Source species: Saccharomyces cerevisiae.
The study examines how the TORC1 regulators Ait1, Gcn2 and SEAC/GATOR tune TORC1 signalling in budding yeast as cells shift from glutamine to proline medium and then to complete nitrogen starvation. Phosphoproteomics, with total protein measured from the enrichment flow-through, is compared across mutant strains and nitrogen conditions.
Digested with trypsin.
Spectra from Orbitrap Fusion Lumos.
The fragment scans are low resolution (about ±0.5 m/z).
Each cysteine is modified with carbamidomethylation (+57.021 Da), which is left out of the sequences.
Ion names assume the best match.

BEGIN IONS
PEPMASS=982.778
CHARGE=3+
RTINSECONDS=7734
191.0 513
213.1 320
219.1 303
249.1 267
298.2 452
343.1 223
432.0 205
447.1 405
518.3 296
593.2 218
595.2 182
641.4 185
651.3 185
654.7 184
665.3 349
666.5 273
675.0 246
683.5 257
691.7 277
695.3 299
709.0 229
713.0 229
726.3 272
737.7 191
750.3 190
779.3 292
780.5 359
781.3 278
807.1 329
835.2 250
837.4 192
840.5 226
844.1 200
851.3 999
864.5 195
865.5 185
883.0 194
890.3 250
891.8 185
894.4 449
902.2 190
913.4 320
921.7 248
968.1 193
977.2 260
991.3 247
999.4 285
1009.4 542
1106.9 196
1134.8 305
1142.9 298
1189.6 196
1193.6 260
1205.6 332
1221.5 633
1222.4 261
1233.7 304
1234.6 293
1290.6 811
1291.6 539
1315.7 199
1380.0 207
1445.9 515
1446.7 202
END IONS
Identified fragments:
191.0 → a2
219.1 → b2
447.1 → y4
518.3 → y5
665.3 → y6
695.3 → b6
779.3 → y7
851.3 → b7
894.4 → y8
1009.4 → y9
1193.6 → y11-H3PO4
1233.7 → b11
1234.6 → b11 M+1
1290.6 → y12-H3PO4
1315.7 → y24-H3PO4++
1445.9 → b13
1446.7 → b13 M+1
Candidates:
#1 AFESFLRPPSTPDLPS[Phospho]DDDNFAANSR - 0.70
#2 AFESFLRPPST[Phospho]PDLPSDDDNFAANSR - 0.20
#3 AFESFLRPPS[Phospho]TPDLPSDDDNFAANSR - 0.10
The peaks do not settle the modification site.
Neutral mass: 2945.312 Da